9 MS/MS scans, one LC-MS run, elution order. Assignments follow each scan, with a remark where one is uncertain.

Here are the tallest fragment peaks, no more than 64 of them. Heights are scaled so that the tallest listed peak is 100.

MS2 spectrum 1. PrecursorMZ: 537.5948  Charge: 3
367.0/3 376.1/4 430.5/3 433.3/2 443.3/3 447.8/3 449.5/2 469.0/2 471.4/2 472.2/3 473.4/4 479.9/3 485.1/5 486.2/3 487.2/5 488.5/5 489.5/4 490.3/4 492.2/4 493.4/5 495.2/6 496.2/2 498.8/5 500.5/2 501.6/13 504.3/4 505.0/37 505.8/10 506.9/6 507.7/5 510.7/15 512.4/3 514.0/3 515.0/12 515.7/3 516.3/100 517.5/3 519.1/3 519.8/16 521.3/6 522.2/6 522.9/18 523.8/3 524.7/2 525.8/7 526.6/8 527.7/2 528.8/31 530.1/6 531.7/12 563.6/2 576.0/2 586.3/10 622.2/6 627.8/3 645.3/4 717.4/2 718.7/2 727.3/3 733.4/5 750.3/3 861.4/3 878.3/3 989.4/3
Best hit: (tmt)-NGNAFQQHYM(ox)R
Probability correct: 99%
Monoisotopic mass: 1609.7622 Da
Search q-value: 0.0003
Marked peaks:
- 485.1: y3
- 531.7: prec-H2O+++
- 586.3: b4
- 622.2: y4
- 733.4: b5
- 750.3: y5
- 861.4: b6
- 878.3: y6
- 989.4: b7

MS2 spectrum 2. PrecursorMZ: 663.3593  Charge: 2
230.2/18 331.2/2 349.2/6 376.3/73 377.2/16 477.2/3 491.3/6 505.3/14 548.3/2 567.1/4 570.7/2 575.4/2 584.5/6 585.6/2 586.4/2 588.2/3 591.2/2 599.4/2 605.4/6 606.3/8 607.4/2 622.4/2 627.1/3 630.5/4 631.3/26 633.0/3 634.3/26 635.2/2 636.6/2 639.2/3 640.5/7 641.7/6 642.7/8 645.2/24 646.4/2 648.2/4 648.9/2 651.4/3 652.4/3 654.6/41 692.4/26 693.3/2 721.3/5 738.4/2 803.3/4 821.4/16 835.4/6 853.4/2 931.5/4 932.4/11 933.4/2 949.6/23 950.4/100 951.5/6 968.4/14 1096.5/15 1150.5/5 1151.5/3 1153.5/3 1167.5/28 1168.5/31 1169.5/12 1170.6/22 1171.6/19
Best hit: (tmt)-FQESNDK(tmt)
Probability correct: 99%
Monoisotopic mass: 1324.7029 Da
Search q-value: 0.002
Marked peaks:
- 349.2: a1
- 376.3: y1
- 377.2: b1
- 477.2: a2
- 491.3: y2
- 505.3: b2
- 588.2: y3-NH3
- 605.4: y3
- 606.3: a3
- 634.3: b3
- 635.2: b3 isotope
- 654.6: prec-H2O++
- 692.4: y4
- 693.3: y4 isotope
- 721.3: b4
- 803.3: y5-H2O
- 821.4: y5
- 835.4: b5
- 931.5: y6-H2O
- 932.4: b6-H2O or y6-NH3
- 949.6: y6
- 950.4: b6
- 951.5: b6 isotope

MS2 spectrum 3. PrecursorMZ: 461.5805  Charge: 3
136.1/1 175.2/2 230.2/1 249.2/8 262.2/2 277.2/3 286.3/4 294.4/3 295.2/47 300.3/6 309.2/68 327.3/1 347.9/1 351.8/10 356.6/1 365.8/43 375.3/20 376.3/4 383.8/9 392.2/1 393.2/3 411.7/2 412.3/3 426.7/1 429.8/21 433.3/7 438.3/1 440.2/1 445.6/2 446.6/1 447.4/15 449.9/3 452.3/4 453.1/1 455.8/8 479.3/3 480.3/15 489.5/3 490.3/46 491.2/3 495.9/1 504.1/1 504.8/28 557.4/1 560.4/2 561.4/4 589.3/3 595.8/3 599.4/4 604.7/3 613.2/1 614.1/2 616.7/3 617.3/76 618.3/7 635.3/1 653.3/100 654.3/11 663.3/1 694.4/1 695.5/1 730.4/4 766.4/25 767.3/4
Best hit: (tmt)-YSHLYDLSR
Probability correct: 99%
Monoisotopic mass: 1381.7193 Da
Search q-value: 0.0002
Marked peaks:
- 262.2: y2
- 309.2: b3++
- 365.8: b4++
- 375.3: y3
- 376.3: y3 isotope
- 383.8: y6++
- 393.2: b1
- 447.4: b5++
- 455.8: prec-H2O+++
- 480.3: b2
- 490.3: y4
- 491.2: y4 isotope
- 504.8: b6++
- 561.4: b7++
- 589.3: a3
- 595.8: b8-H2O++
- 599.4: b3-H2O
- 617.3: b3
- 618.3: b3 isotope
- 653.3: y5
- 654.3: y5 isotope
- 730.4: b4
- 766.4: y6
- 767.3: y6 isotope

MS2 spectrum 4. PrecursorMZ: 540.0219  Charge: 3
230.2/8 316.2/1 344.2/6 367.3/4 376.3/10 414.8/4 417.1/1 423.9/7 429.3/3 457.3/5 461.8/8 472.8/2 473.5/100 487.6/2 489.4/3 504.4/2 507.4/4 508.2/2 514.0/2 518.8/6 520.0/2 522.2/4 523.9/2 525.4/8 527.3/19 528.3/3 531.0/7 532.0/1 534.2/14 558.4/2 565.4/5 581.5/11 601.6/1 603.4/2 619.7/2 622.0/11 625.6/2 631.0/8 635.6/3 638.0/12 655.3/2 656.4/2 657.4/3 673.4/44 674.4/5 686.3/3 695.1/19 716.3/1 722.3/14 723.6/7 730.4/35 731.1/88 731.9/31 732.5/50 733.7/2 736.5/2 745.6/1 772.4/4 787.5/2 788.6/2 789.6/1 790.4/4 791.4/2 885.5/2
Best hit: (tmt)-NLTDVIK(tmt)K(tmt)
Probability correct: 99%
Monoisotopic mass: 1617.0434 Da
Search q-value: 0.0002
Marked peaks:
- 344.2: b1
- 367.3: y2++
- 376.3: y1
- 423.9: y3++
- 429.3: a2
- 457.3: b2
- 473.5: y4++
- 531.0: y5++
- 534.2: prec-H2O+++
- 558.4: b3
- 581.5: y6++
- 622.0: b7++
- 638.0: y7++
- 673.4: b4
- 674.4: b4 isotope
- 772.4: b5

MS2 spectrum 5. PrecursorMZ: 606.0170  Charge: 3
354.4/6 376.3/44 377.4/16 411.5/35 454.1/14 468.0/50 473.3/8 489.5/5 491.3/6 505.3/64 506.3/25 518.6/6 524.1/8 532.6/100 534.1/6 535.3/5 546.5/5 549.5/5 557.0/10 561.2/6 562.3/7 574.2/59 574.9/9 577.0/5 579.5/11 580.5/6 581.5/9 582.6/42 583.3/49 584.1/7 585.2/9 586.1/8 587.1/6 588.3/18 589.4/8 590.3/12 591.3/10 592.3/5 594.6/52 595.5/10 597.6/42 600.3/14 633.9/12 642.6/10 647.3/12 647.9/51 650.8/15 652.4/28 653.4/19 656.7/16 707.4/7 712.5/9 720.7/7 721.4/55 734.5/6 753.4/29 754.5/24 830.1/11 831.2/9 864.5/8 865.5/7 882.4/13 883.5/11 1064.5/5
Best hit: (tmt)-HVLQNLETFEK(tmt)
Probability correct: 99%
Monoisotopic mass: 1815.0296 Da
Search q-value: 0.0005
Marked peaks:
- 354.4: b4++
- 376.3: y1
- 377.4: y1 isotope
- 411.5: b5++
- 468.0: b6++
- 505.3: y2
- 506.3: y2 isotope
- 532.6: b7++
- 579.5: b3
- 580.5: b3 isotope
- 582.6: b8++
- 600.3: prec-H2O+++
- 652.4: y3
- 656.7: b9++
- 707.4: b4
- 753.4: y4
- 864.5: y5-H2O
- 882.4: y5

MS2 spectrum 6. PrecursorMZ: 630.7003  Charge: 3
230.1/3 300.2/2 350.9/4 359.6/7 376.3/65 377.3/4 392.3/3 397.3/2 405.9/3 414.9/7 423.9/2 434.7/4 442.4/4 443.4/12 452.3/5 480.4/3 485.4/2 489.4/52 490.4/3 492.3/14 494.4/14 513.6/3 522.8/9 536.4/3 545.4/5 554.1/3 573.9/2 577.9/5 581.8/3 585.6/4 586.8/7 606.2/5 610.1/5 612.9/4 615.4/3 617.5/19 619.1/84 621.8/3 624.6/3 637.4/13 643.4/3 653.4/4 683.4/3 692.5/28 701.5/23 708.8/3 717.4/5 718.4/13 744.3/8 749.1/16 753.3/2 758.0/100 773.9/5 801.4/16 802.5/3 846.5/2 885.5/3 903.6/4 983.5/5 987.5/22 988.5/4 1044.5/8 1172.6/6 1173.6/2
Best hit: (tmt)-VLSNTGWGQTQIK(tmt)
Probability correct: 99%
Monoisotopic mass: 1889.0776 Da
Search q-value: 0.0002
Marked peaks:
- 376.3: y1
- 377.3: y1 isotope
- 442.4: b2
- 443.4: y6-H2O++
- 452.3: y6++
- 489.4: y2
- 490.4: y2 isotope
- 494.4: b7++
- 522.8: b8++
- 545.4: y7++
- 573.9: y8++
- 586.8: b9++
- 617.5: y3
- 637.4: b10++
- 643.4: b4
- 692.5: b11-H2O++
- 701.5: b11++
- 718.4: y4
- 749.1: b12-H2O++
- 758.0: b12++
- 801.4: b6
- 802.5: b6 isotope
- 846.5: y5
- 885.5: y6-H2O
- 903.6: y6
- 987.5: b7
- 988.5: b7 isotope
- 1044.5: b8
- 1172.6: b9
- 1173.6: b9 isotope

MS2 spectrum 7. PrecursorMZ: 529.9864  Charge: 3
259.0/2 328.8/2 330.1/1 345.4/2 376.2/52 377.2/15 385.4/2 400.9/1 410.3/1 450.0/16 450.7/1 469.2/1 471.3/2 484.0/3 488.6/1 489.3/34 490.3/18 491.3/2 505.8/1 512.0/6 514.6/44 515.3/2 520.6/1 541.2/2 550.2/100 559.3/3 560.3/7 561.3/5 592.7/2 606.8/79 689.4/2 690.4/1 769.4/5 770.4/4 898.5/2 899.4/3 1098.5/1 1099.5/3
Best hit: (tmt)-VETPLEEAIK(tmt) picked at isotope +1
Probability correct: 90%
Other contenders: (tmt)-AFLQLC(cam)HLK(tmt), probability 10%
Monoisotopic mass: 1585.9333 Da
Marked peaks (best match):
- 376.2: y1
- 377.2: y1 isotope
- 450.0: b6++
- 489.3: y2
- 514.6: b7++ or y7++
- 550.2: b8++
- 559.3: b3
- 560.3: y3
- 606.8: b9++
- 769.4: b5
- 898.5: b6
- 1098.5: b8

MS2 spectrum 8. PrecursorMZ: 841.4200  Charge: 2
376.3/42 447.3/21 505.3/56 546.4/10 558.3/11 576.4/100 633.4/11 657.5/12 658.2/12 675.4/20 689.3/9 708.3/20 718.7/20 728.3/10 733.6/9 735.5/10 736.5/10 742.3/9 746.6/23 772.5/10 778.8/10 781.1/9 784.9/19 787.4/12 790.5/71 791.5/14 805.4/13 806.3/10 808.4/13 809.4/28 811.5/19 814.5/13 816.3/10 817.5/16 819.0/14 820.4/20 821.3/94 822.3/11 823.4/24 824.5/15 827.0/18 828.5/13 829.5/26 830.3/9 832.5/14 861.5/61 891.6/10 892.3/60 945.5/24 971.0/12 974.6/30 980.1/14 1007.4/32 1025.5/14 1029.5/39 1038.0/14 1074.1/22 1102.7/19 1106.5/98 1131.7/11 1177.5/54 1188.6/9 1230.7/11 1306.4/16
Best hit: (ac)-M(ox)DFQQLADVAEK(tmt)
Probability correct: 99%
Monoisotopic mass: 1680.8232 Da
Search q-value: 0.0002
Marked peaks:
- 376.3: y1
- 505.3: y2
- 558.3: y3-H2O
- 576.4: y3
- 657.5: y4-H2O
- 675.4: y4
- 708.3: b5
- 790.5: y5
- 791.5: y5 isotope
- 821.3: b6
- 822.3: b6 isotope
- 832.5: prec-H2O++
- 861.5: y6
- 892.3: b7
- 974.6: y7
- 1007.4: b8
- 1102.7: y8
- 1106.5: b9
- 1177.5: b10
- 1230.7: y9

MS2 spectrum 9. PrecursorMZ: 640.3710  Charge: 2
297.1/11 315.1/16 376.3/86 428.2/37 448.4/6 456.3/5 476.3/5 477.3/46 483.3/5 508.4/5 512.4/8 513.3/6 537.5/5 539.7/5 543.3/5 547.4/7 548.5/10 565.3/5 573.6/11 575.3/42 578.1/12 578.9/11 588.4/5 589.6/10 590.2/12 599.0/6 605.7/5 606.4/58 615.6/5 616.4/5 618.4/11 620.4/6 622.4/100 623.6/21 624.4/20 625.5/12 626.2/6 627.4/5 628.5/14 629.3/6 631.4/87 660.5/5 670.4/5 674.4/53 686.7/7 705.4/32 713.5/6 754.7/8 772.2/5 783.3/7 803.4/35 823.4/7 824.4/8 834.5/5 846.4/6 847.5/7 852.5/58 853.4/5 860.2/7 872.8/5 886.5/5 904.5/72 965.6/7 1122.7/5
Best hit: (tmt)-ESEVVMK(tmt)
Probability correct: 80%
Marked peaks:
- 376.3: y1
- 428.2: b2-H2O
- 547.4: a3
- 575.3: b3
- 588.4: y3-H2O
- 606.4: y3
- 631.4: prec-H2O++
- 674.4: b4
- 705.4: y4
- 834.5: y5
- 886.5: b6-H2O
- 904.5: b6

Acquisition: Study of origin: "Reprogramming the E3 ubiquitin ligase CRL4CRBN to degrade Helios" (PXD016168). The sample was obtained from Homo sapiens. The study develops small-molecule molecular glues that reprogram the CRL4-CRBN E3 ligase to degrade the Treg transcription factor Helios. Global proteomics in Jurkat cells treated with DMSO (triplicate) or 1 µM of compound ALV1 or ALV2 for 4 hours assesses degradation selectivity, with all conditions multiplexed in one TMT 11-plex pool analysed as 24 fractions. Sample details: run type: fraction series; strain: Jurkat; material: cells; health: T-cell acute lymphoblastic leukemia cell line; time: 4 hours; tmt channels: vehicle (DMSO) x3, ALV1 1 µM, ALV2 1 µM; fraction: 5. Proteolysis: trypsin. Mass spectrometer Orbitrap Fusion Lumos, fragmentation CID. Fragments were measured at unit resolution, so match them within 0.5 m/z.